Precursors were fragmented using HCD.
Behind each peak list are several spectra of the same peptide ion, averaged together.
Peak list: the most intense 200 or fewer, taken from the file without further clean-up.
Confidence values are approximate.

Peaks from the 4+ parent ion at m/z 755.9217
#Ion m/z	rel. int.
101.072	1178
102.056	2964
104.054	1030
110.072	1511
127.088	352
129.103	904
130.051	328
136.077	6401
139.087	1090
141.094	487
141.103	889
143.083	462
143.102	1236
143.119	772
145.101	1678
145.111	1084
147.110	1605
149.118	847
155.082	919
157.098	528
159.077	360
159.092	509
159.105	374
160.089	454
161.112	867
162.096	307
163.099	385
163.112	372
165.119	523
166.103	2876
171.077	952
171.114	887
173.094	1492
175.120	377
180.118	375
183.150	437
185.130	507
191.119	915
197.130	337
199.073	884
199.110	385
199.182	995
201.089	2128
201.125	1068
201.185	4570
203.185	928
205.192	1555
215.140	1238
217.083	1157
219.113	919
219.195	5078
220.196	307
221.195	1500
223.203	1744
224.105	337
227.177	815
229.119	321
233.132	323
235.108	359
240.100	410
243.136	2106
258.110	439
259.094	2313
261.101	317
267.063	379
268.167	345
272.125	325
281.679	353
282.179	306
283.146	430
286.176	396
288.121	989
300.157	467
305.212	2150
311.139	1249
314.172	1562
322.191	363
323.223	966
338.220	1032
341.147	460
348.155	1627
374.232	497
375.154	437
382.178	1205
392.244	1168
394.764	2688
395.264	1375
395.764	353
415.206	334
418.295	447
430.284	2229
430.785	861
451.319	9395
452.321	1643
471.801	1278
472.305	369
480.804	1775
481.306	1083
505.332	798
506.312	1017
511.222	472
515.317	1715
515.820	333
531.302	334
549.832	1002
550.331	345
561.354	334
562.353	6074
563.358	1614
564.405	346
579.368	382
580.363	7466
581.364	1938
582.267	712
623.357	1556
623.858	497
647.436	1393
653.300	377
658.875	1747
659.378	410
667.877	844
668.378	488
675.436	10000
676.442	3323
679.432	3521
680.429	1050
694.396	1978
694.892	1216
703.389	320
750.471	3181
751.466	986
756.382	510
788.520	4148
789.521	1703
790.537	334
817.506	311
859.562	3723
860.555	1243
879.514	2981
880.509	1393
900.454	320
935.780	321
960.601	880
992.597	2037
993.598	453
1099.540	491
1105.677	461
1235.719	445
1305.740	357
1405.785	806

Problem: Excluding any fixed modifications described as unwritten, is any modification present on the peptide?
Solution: Affirmative: an iTRAQ 8-plex tag on the N-terminus and an iTRAQ 8-plex tag on K23.

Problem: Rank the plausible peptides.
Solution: (itraq8)-SIGLLATSSEAAYFAEIIEAVEK(itraq8)
Assignment confidence: high

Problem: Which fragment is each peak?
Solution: y1 451.319; y2 580.363; y3 679.432; y4 750.471; y5 879.514; y6 992.597; y7 1105.677; b1 392.244; b2 505.332; b3 562.353; b4 675.436; b5 788.520; b6 859.562; b7 960.601; b12 1405.785; y2-H2O++ 281.679; a4 647.436; int(LAT-H2O) 268.167; int(EAA) 272.125; int(LAT) 286.176; int(SEA) 288.121; int(EAV) 300.157; int(AEI) 314.172; int(FAE) 348.155; int(SSEA) 375.154; int(AYF) 382.178; int(YFAE) 511.222; Imm-E 102.056; Imm-Y 136.077; tag ion 305.212; y1 13C 452.321; b3 13C 563.358; y2 13C 581.364; b4 13C 676.442; y3 13C 680.429; y4 13C 751.466; b5 13C 789.521; b5 13C2 790.537; b6 13C 860.555; y5 13C 880.509; y6 13C 993.598

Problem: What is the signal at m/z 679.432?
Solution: Ion y3 is the peak at m/z 679.432: the last 3 residues (VEK), charge 1+.

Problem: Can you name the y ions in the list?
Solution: y1, y2, y3, y4, y5, y6 and y7.